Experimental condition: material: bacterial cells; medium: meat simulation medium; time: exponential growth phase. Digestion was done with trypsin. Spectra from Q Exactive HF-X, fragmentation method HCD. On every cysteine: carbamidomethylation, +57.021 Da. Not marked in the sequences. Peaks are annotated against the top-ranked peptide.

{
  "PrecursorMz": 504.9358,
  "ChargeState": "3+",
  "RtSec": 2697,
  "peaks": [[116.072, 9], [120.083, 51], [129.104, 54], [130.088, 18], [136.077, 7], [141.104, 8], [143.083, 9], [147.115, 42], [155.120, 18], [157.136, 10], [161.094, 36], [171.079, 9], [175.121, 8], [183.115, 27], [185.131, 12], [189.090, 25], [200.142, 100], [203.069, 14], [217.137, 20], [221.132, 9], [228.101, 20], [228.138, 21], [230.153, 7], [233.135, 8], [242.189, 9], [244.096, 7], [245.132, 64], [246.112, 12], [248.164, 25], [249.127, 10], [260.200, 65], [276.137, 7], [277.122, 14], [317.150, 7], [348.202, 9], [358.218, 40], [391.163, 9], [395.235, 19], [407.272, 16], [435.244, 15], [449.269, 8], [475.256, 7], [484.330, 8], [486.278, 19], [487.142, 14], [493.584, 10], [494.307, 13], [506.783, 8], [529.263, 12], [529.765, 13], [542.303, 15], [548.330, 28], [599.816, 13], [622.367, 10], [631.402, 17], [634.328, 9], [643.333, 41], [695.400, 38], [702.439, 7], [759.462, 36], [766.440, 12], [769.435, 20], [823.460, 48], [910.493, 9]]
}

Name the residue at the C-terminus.
K = lysine.

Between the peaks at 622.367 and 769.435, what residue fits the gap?
With a residue mass of 147.068, phenylalanine (F) matches the gap of 147.068.

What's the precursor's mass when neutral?
Using (m/z − 1.00728) × 3, the mass is 1511.786 Da.

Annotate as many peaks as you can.
- 147.115: y1
- 248.164: y2
- 395.235: y3
- 494.307: y4
- 622.367: y5
- 769.435: y6
- 449.269: y7(2+)
- 506.783: y8(2+)
- 542.303: y9(2+)
- 599.816: y10(2+)
- 643.333: y11(2+)
- 228.138: b2
- 129.104: y1-H2O
- 130.088: y1-NH3
- 230.153: y2-H2O
- 116.072: y2-NH3(2+)
- 634.328: y11-H2O(2+)
- 200.142: a2
- 120.083: imm F

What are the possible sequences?
NLSDADKFQVFTK
Est. probability: 0.99

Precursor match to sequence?
Compared with the calculated m/z (504.9279), the error amounts to +15.6 ppm.

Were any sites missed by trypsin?
1 left uncut: after K7.

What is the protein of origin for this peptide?
TetR/AcrR family transcriptional regulator (RAK27_08255, A0AAW9JSY9, Carnobacterium maltaromaticum), residues 132 to 144.

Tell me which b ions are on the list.
b2.